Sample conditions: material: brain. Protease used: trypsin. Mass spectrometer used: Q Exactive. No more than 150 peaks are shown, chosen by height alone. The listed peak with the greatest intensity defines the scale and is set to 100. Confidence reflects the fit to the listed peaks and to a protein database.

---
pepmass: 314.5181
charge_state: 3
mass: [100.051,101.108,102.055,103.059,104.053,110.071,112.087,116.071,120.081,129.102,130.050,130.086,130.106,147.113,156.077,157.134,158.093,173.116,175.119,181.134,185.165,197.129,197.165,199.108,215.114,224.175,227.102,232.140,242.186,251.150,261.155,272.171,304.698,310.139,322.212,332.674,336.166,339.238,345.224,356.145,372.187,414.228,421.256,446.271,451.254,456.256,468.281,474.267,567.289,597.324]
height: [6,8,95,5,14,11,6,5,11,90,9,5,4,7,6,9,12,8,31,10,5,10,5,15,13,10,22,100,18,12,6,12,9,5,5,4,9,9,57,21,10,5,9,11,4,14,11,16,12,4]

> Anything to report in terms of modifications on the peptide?
The answer is no.

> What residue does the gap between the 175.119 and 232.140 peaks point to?
That is a gap of 57.021, so it matches glycine (G) (residue mass 57.021).

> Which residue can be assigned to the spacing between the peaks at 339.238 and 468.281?
The observed gap, 129.043, agrees with the residue mass of glutamate (E), 129.043.

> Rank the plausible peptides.
KLPEELGR
How sure: 0.99

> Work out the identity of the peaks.
- y1, 175.119
- y2, 232.140
- y3, 345.224
- y3^2+, 173.116
- y4, 474.267
- b2, 242.186
- b3, 339.238
- b4, 468.281
- b5, 597.324
- y1-NH3, 158.093
- y2-NH3, 215.114
- y4-H2O, 456.256
- b2-H2O, 224.175
- b3-NH3, 322.212
- b4-NH3, 451.254
- a1, 101.108
- int. PE-CO, 199.108
- int. PE, 227.102
- int. PEE, 356.145
- imm(E), 102.055
- imm(R-NH3), 112.087
- imm(E) 13C, 103.059